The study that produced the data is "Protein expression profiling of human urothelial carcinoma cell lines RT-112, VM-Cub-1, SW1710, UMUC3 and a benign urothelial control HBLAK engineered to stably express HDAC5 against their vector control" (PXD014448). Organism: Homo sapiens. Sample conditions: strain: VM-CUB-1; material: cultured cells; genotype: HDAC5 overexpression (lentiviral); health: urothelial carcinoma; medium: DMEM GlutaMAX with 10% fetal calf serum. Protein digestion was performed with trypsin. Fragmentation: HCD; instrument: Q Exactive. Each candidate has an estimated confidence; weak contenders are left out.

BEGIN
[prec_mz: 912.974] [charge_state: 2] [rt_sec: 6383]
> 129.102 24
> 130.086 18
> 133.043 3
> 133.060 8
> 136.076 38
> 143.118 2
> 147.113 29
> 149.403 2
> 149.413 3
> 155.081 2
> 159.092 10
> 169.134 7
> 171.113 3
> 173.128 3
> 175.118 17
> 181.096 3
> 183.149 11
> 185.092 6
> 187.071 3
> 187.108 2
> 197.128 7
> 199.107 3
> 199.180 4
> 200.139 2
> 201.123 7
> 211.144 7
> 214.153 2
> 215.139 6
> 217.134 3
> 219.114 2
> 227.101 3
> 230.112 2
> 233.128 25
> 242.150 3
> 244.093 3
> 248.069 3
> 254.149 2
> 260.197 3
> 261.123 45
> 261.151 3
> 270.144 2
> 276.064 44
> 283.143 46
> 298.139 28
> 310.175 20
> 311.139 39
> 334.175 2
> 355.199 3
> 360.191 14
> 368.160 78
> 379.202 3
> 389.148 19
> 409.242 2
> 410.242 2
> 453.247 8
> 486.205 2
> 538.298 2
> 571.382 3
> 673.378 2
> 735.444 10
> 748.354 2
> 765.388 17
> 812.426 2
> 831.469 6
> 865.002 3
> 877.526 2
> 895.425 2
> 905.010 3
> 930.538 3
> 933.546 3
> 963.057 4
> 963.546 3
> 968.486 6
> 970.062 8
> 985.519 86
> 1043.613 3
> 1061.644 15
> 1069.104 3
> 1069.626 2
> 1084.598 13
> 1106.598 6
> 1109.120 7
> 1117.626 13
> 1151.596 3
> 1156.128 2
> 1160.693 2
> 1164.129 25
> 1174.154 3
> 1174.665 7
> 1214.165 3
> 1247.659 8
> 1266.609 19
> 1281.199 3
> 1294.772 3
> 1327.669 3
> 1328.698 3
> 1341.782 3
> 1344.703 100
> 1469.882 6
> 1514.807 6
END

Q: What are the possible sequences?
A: FYGLPYVPNTAWQLR
Est. probability: 0.99
Lower-ranked matches: none

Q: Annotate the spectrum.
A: y1 +R at 175.118, y5 at 673.378, y8 +PNT at 985.519, y9 +V at 1084.598, y10 +Y at 1247.659, y11 +P at 1344.703, y13 +GL at 1514.807, b2 +FY at 311.139, b3 +G at 368.160, y8-NH3 at 968.486, y11-NH3 at 1327.669, a2 at 283.143, GL-CO internal at 143.118, VP-CO internal at 169.134, GL internal at 171.113, LP-CO internal at 183.149, VP internal at 197.128, LP internal at 211.144, QL-CO internal at 214.153, PY-CO internal at 233.128, QL internal at 242.150, PY internal at 261.123, YGL internal at 334.175, PYV internal at 360.191, Y immonium at 136.076, W immonium at 159.092

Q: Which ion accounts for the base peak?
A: m/z 1344.703, ion y11, the last 11 residues (PYVPNTAWQLR), charge 1+.

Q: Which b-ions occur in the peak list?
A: b2 and b3.

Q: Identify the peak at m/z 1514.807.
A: m/z 1514.807 is y13: the last 13 residues (GLPYVPNTAWQLR), charge 1+.

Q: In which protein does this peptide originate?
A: Mitochondrial intermediate peptidase (MIPEP, Q99797), residues 607 to 621.